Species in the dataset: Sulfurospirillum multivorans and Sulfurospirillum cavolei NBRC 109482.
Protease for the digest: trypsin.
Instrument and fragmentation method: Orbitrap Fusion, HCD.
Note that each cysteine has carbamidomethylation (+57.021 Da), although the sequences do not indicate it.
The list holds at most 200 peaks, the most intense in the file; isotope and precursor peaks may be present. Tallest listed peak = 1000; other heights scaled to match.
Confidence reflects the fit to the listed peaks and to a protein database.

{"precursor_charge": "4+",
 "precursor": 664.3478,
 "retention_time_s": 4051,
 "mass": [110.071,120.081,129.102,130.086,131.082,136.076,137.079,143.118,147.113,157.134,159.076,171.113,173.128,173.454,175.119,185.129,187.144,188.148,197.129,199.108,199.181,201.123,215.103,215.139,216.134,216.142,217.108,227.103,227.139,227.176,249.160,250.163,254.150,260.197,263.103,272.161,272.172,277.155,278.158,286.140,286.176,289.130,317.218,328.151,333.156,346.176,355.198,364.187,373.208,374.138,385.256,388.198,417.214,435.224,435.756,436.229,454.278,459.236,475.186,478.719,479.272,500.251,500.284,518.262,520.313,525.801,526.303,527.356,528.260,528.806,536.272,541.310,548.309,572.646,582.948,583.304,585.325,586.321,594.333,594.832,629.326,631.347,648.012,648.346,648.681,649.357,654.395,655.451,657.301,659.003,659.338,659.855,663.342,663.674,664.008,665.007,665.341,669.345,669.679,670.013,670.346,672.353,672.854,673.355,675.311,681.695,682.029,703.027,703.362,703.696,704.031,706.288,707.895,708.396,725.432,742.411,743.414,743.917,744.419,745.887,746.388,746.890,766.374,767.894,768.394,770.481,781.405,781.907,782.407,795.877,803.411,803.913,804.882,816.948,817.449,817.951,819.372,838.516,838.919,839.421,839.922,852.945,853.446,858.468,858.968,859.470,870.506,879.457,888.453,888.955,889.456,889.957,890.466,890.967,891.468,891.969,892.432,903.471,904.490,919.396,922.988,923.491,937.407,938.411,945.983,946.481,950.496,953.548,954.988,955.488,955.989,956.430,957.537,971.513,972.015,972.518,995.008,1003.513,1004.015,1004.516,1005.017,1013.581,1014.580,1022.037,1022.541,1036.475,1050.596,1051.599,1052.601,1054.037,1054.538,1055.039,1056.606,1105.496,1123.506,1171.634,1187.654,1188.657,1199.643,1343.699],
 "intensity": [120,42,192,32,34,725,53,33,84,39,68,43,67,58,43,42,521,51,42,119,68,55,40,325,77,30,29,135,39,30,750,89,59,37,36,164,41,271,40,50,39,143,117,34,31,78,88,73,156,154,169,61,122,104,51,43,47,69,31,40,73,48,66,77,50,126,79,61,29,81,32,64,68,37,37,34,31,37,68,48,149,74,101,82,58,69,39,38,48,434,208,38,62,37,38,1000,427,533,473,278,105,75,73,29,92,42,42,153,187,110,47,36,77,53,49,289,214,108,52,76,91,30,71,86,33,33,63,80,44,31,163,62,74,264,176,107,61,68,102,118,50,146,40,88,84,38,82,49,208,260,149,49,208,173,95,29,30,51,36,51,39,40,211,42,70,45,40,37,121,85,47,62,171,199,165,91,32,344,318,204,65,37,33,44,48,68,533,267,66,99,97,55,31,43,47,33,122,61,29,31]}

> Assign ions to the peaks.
{"110.071": "imm(H)", "120.081": "imm(F)", "129.102": "y_1-H2O", "130.086": "y_1-NH3", "131.082": "SA-CO internal", "136.076": "imm(Y)", "137.079": "imm(Y) 13C", "143.118": "GI-CO internal", "147.113": "y_1", "157.134": "AI-CO internal", "159.076": "SA internal", "171.113": "GI internal", "173.128": "LS-CO internal", "185.129": "AI internal", "187.144": "IT-CO internal", "188.148": "IT-CO internal 13C", "197.129": "IT-H2O internal", "199.108": "TP internal", "201.123": "LS internal", "215.139": "IT internal", "216.142": "IT internal 13C", "227.103": "PE internal", "249.160": "a_2", "250.163": "a_2 13C", "254.150": "LSA-H2O internal", "260.197": "y_2", "272.161": "LSA internal", "277.155": "b_2", "278.158": "b_2 13C", "286.176": "AIT internal", "317.218": "y_3", "328.151": "TPE internal", "333.156": "FAN internal", "346.176": "b_3-H2O", "364.187": "b_3", "373.208": "SAIT internal", "374.138": "PEM[Oxidation] internal", "417.214": "b_4-H2O", "435.224": "b_4", "436.229": "ANIH internal", "454.278": "y_4", "475.186": "TPEM[Oxidation] internal", "520.313": "a_5", "525.801": "y_10²⁺", "526.303": "y_10²⁺ 13C", "541.310": "y_5", "548.309": "b_5", "585.325": "y_11-H2O²⁺", "594.333": "y_11²⁺", "594.832": "y_11²⁺ 13C", "631.347": "b_6-H2O", "648.346": "p-CH4SO⁴⁺", "654.395": "y_6", "669.345": "y_18³⁺", "669.679": "y_18³⁺ 13C", "670.013": "y_18³⁺ 13C2", "670.346": "y_18³⁺ 13C3", "703.027": "y_19³⁺", "703.362": "y_19³⁺ 13C", "703.696": "y_19³⁺ 13C2", "704.031": "y_19³⁺ 13C3", "706.288": "PEM[Oxidation]FAN internal", "707.895": "y_13²⁺", "708.396": "y_13²⁺ 13C", "725.432": "y_7", "816.948": "y_15²⁺", "817.449": "y_15²⁺ 13C", "817.951": "y_15²⁺ 13C2", "838.516": "y_8", "858.468": "y_16-CH4SO²⁺", "858.968": "y_16-CH4SO²⁺ 13C", "859.470": "y_16-CH4SO²⁺ 13C2", "890.466": "y_16²⁺", "890.967": "y_16²⁺ 13C", "891.468": "y_16²⁺ 13C2", "891.969": "y_16²⁺ 13C3", "922.988": "y_17-CH4SO²⁺", "923.491": "y_17-CH4SO²⁺ 13C", "945.983": "y_17-H2O²⁺", "946.481": "y_17-H2O²⁺ 13C", "953.548": "y_9", "954.988": "y_17²⁺", "955.488": "y_17²⁺ 13C", "955.989": "y_17²⁺ 13C2", "971.513": "y_18-CH4SO²⁺", "972.015": "y_18-CH4SO²⁺ 13C", "972.518": "y_18-CH4SO²⁺ 13C2", "995.008": "y_18-NH3²⁺", "1003.513": "y_18²⁺", "1004.015": "y_18²⁺ 13C", "1004.516": "y_18²⁺ 13C2", "1005.017": "y_18²⁺ 13C3", "1022.037": "y_19-CH4SO²⁺", "1022.541": "y_19-CH4SO²⁺ 13C", "1050.596": "y_10", "1051.599": "y_10 13C", "1052.601": "y_10 13C2", "1054.037": "y_19²⁺", "1054.538": "y_19²⁺ 13C", "1055.039": "y_19²⁺ 13C2", "1187.654": "y_11", "1188.657": "y_11 13C"}

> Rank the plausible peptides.
YLSAITPEM[Oxidation]FANIHPDLALSHGIK (prob. 99%)